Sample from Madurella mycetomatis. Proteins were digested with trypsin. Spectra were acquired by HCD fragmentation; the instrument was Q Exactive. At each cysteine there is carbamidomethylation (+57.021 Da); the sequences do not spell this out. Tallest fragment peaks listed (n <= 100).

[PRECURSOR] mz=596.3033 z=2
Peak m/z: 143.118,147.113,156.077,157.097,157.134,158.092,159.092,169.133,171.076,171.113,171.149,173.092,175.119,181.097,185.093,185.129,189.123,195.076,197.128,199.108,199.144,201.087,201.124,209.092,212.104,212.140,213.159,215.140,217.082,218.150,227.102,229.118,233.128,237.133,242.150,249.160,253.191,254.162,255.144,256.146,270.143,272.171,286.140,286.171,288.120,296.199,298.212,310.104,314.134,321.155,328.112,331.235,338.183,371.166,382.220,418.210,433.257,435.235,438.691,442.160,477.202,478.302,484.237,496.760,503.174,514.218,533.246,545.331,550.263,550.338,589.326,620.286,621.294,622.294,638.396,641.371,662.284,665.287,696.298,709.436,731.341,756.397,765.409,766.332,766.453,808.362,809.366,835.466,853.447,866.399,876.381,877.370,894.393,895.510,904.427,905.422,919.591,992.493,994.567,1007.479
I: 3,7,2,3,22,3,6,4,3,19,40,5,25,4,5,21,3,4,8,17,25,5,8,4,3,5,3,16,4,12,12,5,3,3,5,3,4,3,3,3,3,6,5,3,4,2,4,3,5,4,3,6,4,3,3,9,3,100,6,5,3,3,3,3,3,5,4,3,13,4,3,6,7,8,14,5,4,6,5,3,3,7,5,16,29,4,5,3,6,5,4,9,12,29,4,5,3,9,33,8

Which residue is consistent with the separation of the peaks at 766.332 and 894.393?
The two peaks differ by 128.061; this matches glutamine (Q), residue mass 128.059.

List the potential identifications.
#1 ALIQTDDPYR	99%

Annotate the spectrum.
m/z 435.24: y3
m/z 175.12: y1
m/z 157.13: a2
m/z 185.13: b2
m/z 766.33: y6
m/z 550.26: y4
m/z 894.39: y7
m/z 418.21: y3-NH3
m/z 877.37: y7-NH3
m/z 1007.48: y8
m/z 438.69: y7-H2O^2
m/z 665.29: y5
m/z 338.18: y2
m/z 876.38: y7-H2O
m/z 298.21: b3
m/z 321.16: y2-NH3
m/z 328.11: internal DDP
m/z 158.09: y1-NH3

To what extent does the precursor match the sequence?
Against the calculated m/z of 596.3039, the error is -0.9 ppm.

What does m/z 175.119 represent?
The annotation at m/z 175.119 is y1, which stands for the last residue (R), charge 1+.

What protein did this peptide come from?
V-type proton ATPase subunit H (MMYC01_203017, A0A175W7I3), residues 106 to 115.